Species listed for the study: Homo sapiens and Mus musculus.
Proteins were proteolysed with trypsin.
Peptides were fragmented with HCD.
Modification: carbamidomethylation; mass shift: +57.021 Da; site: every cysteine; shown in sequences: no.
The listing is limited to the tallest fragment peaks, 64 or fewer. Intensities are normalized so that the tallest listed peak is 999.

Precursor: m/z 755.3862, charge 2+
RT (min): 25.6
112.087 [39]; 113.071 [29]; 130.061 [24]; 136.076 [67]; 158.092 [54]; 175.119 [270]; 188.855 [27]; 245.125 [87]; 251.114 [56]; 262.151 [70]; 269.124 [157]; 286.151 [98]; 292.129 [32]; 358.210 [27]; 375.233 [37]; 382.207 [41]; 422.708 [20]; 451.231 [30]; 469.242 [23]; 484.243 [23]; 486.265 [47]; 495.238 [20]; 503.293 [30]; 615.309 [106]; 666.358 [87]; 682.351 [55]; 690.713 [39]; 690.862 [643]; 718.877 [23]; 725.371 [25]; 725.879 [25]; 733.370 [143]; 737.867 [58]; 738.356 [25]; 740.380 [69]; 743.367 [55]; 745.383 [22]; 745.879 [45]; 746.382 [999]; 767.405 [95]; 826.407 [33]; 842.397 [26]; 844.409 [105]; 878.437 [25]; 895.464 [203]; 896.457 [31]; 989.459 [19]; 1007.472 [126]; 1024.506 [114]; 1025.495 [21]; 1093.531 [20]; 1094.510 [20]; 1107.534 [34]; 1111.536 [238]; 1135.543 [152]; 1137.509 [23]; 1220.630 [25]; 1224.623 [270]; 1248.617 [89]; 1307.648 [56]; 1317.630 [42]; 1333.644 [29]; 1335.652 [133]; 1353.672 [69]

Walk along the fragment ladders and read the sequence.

For the precursor at m/z 755.3862 in charge state 2+, the neutral mass is 1508.758 Da.

Beginning at water plus a proton (19.018), read the y ions from the C-terminus:
y1 175.119: +156.101 = R
y2 262.151: +87.032 = S
y3 375.233: +113.082 = L/I
y4 503.293: +128.060 = Q
y5 666.358: +163.065 = Y
y6 767.405: +101.047 = T
y7 895.464: +128.059 = Q
y8 1024.506: +129.042 = E
y9 1111.536: +87.030 = S
y10 1224.623: +113.087 = L/I
Delta mass, final y ion to intact peptide (MH+): 285.14 = a gap, perhaps E + R, or V + W

Here is the b series, read from the N-terminus and starting from a proton (1.007):
b2 286.151: +285.144 = a gap, perhaps E + R, or V + W
b4 486.265: +200.114 = a gap, perhaps L/I + S, or T + V
b5 615.309: +129.044 = E
b6 743.367: +128.058 = Q
b7 844.409: +101.042 = T
b8 1007.472: +163.063 = Y
b9 1135.543: +128.071 = Q
b10 1248.617: +113.074 = L/I
b11 1335.652: +87.035 = S
Whole peptide (MH+, less water) minus the last b ion: 156.10 = R

So far the sequence reads {285.144}LSEQTYQLSR, with masses in place of the unread parts. Leu and Ile weigh the same, so both are written L.

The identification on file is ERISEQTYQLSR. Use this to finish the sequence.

The gap of 285.144 is ER, calculated 285.144.
Calculated mass 1508.758 Da; observed 1508.758 Da.

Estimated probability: 0.99
Ion assignments: 175.12 [y1]; 262.15 [y2]; 375.23 [y3]; 503.29 [y4]; 666.36 [y5]; 767.41 [y6]; 895.46 [y7]; 1024.51 [y8]; 1111.54 [y9]; 1224.62 [y10]; 690.86 [y11++]; 286.15 [b2]; 486.27 [b4]; 615.31 [b5]; 743.37 [b6]; 844.41 [b7]; 422.71 [b7++]; 1007.47 [b8]; 1135.54 [b9]; 1248.62 [b10]; 1335.65 [b11]; 158.09 [y1-NH3]; 245.13 [y2-NH3]; 358.21 [y3-NH3]; 878.44 [y7-NH3]; 1093.53 [y9-H2O]; 1094.51 [y9-NH3]; 682.35 [y11-NH3++]; 269.12 [b2-NH3]; 382.21 [b3-NH3]; 469.24 [b4-NH3]; 826.41 [b7-H2O]; 989.46 [b8-H2O]; 495.24 [b8-H2O++]; 1317.63 [b11-H2O]; 1107.53 [a9]; 1220.63 [a10]; 746.38 [parent-H2O++]; 292.13 [int. YQ]; 112.09 [Imm-R-NH3]; 136.08 [Imm-Y]